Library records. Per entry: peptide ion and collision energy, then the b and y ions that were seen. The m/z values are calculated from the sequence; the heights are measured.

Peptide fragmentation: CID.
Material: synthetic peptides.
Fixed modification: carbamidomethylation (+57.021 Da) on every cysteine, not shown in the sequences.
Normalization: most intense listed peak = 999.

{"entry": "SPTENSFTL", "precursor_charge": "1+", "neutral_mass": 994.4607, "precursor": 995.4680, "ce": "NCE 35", "data": [[380.218, 121, "y3"], [415.182, 318, "b4"], [467.250, 45, "y4"], [529.225, 666, "b5"], [581.293, 575, "y5"], [616.257, 439, "b6"], [710.336, 696, "y6"], [763.326, 681, "b7"], [811.383, 636, "y7"], [864.373, 999, "b8"], [908.436, 61, "y8"]]}

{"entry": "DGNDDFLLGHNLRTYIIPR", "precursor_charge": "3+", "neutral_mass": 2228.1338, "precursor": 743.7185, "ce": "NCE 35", "data": [[272.172, 10, "y2"], [287.099, 20, "b3"], [385.256, 30, "y3"], [402.126, 50, "b4"], [459.780, 110, "y7^2"], [498.340, 40, "y4"], [516.322, 50, "y8^2"], [517.153, 70, "b5"], [573.343, 180, "y9^2"], [599.760, 10, "b11^2"], [641.873, 90, "y10^2"], [656.302, 40, "b12^2"], [661.403, 70, "y5"], [664.221, 50, "b6"], [670.383, 999, "y11^2"], [726.925, 799, "y12^2"], [734.352, 120, "b13^2"], [762.451, 50, "y6"], [777.305, 60, "b7"], [783.467, 460, "y13^2"], [784.876, 170, "b14^2"], [857.002, 500, "y14^2"], [866.408, 40, "b15^2"], [890.389, 30, "b8"], [914.515, 320, "y15^2"], [918.552, 20, "y7"], [922.950, 30, "b16^2"], [947.411, 20, "b9"], [972.029, 70, "y16^2"], [979.492, 40, "b17^2"], [1028.018, 30, "b18^2"], [1029.050, 70, "y17^2"], [1031.636, 20, "y8"], [1057.561, 40, "y18^2"], [1084.469, 20, "b10"], [1145.679, 10, "y9"]]}

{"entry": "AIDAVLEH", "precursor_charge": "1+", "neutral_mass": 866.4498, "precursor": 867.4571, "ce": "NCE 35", "data": [[285.119, 90, "y2"], [300.155, 60, "b3"], [371.193, 170, "b4"], [398.203, 400, "y3"], [470.261, 579, "b5"], [497.272, 160, "y4"], [568.309, 490, "y5"], [583.345, 350, "b6"], [683.336, 270, "y6"], [712.388, 999, "b7"], [796.420, 50, "y7"]]}

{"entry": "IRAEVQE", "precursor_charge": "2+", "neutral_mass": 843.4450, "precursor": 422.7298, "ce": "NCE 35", "data": [[148.060, 340, "y1"], [270.192, 70, "b2"], [276.119, 130, "y2"], [285.174, 20, "b5^2"], [341.230, 20, "b3"], [349.203, 529, "b6^2"], [375.187, 50, "y3"], [470.272, 90, "b4"], [569.341, 400, "b5"], [575.267, 60, "y5"], [697.399, 999, "b6"]]}